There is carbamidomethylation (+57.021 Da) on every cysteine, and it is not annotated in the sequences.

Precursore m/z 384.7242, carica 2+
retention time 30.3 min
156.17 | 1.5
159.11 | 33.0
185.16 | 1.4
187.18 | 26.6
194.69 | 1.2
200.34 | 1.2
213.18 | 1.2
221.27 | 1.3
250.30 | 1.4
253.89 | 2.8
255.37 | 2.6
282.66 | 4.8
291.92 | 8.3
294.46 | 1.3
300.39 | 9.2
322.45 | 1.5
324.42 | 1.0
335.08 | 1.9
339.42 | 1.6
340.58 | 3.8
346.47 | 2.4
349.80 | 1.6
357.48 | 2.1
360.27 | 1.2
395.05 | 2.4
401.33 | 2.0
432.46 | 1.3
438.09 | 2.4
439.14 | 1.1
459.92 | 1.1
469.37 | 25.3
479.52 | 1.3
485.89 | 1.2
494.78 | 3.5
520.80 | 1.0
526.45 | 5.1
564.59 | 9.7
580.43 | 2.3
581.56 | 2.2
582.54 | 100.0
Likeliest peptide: VSLQPPK
Confidence: 65%
Runners-up: nothing close
Measured neutral mass: 767.434 Da
Annotated peaks: a2 = 159.11 | b2 = 187.18 | y5++ = 291.92 | b3 = 300.39 | y4 = 469.37 | y5 = 582.54

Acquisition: Sample organism: Homo sapiens. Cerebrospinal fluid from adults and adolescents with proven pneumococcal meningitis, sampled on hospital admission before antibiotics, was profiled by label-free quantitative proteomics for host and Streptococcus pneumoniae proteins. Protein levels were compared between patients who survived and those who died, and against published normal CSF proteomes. Conditions of this sample: material: cerebrospinal fluid; clinical group: pneumococcal meningitis; time: hospital admission, before antibiotics. The proteins underwent trypsin digestion. For these measurements the instrument was LTQ Orbitrap and fragmentation was done by CID. MS2 resolution: low (0.5 m/z tolerance).